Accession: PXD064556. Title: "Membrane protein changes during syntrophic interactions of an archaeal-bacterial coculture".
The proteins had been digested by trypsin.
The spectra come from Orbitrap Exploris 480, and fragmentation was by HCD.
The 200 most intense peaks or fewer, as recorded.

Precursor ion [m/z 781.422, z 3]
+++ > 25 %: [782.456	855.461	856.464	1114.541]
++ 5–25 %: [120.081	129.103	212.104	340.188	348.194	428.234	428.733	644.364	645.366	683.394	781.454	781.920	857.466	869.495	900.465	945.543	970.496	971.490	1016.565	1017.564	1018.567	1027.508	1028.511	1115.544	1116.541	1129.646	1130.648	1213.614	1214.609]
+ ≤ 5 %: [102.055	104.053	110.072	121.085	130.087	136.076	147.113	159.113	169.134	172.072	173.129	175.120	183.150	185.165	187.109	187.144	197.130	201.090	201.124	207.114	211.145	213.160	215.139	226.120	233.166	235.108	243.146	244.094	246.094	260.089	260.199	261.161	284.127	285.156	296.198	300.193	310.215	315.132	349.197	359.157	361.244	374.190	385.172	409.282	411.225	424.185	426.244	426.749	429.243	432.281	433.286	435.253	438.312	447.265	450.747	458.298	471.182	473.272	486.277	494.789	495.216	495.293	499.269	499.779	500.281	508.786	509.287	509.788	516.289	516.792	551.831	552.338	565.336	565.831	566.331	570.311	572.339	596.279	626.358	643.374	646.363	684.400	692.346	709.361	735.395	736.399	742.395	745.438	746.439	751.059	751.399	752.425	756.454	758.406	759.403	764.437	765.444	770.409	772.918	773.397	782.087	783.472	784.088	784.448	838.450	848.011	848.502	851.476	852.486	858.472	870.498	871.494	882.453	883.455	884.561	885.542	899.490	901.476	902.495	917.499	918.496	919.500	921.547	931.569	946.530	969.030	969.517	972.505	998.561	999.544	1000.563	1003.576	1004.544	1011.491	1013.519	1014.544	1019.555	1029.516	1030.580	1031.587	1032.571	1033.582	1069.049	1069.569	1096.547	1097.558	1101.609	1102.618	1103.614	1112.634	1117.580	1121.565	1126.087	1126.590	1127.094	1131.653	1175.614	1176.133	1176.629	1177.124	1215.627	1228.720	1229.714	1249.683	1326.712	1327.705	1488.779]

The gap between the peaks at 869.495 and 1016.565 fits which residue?
Spacing 147.070 -> phenylalanine (F), residue mass 147.068.

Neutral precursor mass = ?
The calculation (m/z − 1.00728) × 3 returns 2341.244 Da.

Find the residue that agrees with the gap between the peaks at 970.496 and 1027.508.
The gap comes to 57.012. The residue that fits is glycine (G), residue mass 57.021.

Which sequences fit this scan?
MNKPVLVSFLVSGDPNPDATLK
P(correct): 99%

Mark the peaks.
147.113	y1
260.199	y2
361.244	y3
432.281	y4
644.364	y6
758.406	y7
855.461	y8
428.234	y8++
970.496	y9
1027.508	y10
1114.541	y11
1213.614	y12
1326.712	y13
246.094	b2
374.190	b3
570.311	b5
683.394	b6
869.495	b8
435.253	b8++
1016.565	b9
508.786	b9++
1129.646	b10
565.336	b10++
1228.720	b11
129.103	y1-H2O
130.087	y1-NH3
626.358	y6-H2O
1096.547	y11-H2O
765.444	b7-NH3
851.476	b8-H2O
426.244	b8-H2O++
998.561	b9-H2O
999.544	b9-NH3
499.779	b9-H2O++
1112.634	b10-NH3
735.395	b14-H2O++
159.113	int. VS-CO
169.134	int. PV-CO
185.165	int. VL-CO
187.109	int. VS
187.144	int. TL-CO
197.130	int. PV
207.114	int. SF-CO
212.104	int. PN
213.160	int. VL
215.139	int. TL
233.166	int. FL-CO
235.108	int. SF
243.146	int. NK
260.089	int. SGD
261.161	int. FL
284.127	int. PDA
300.193	int. LVS
310.215	int. PVL
348.194	int. SFL
359.157	int. VSGD
385.172	int. PDAT
409.282	int. PVLV
424.185	int. DPNP
438.312	int. KPVL
447.265	int. LVSF
104.053	imm. M
120.081	imm. F
121.085	imm. F isotope
349.197	int. SFL isotope
426.749	b8-H2O++ isotope
428.733	y8++ isotope
433.286	y4 isotope
500.281	b9-H2O++ isotope
509.287	b9++ isotope
509.788	b9++ 2nd isotope
645.366	y6 isotope
684.400	b6 isotope
759.403	y7 isotope
852.486	b8-H2O isotope
856.464	y8 isotope
857.466	y8 2nd isotope
858.472	y8 3rd isotope
870.498	b8 isotope
871.494	b8 2nd isotope
1017.564	b9 isotope
1018.567	b9 2nd isotope
1028.511	y10 isotope
1029.516	y10 2nd isotope
1115.544	y11 isotope
1116.541	y11 2nd isotope
1130.648	b10 isotope
1131.653	b10 2nd isotope
1214.609	y12 isotope
1229.714	b11 isotope
1327.705	y13 isotope
Looks chimeric with: VKYEDKISLYDAKGNLVAENVPLEAISPLYNPTIK [z=5] - y4 458.298, y5 572.339, y8 945.543, y9 1032.571